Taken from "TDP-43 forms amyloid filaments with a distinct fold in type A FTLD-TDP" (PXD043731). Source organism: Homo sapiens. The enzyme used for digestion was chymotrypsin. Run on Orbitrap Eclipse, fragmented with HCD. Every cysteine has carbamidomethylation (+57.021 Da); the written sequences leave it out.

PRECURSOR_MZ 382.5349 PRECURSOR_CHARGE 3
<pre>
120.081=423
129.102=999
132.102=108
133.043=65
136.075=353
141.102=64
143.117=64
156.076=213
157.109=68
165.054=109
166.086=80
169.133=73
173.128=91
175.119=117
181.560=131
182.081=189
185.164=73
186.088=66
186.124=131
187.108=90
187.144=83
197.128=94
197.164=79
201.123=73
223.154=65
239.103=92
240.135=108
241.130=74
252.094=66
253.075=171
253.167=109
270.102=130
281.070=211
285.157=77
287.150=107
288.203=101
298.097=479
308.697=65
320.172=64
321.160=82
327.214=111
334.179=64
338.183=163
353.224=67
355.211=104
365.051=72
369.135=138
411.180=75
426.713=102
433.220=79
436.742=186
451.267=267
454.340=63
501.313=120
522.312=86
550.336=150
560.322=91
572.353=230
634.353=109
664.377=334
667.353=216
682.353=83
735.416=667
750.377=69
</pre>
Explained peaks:
182.081: y1 +Y
338.183: y2 +R
451.267: y3 +I
550.336: y4 +V
664.377: y5 +N
735.416: y6 +A
436.742: y7^2+ +H
411.180: b3 +ICH
320.172: y2-H2O
321.160: y2-NH3
285.157: int. ANV
369.135: int. CHA
133.043: immonium C(cam)
136.075: immonium Y
Proposed peptides:
1) ICHANVIRY - confident, 99%
Elemental formula: C50H80N16O13S
Calculated mass: 1144.5811 Da
Explained intensity: 30%
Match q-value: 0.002
From protein: Serine/threonine-protein phosphatase PGAM5, mitochondrial (PGAM5, Q96HS1)
Precursor neutral mass: 1144.583 Da
Order not fixed by the main ion series: I1-C2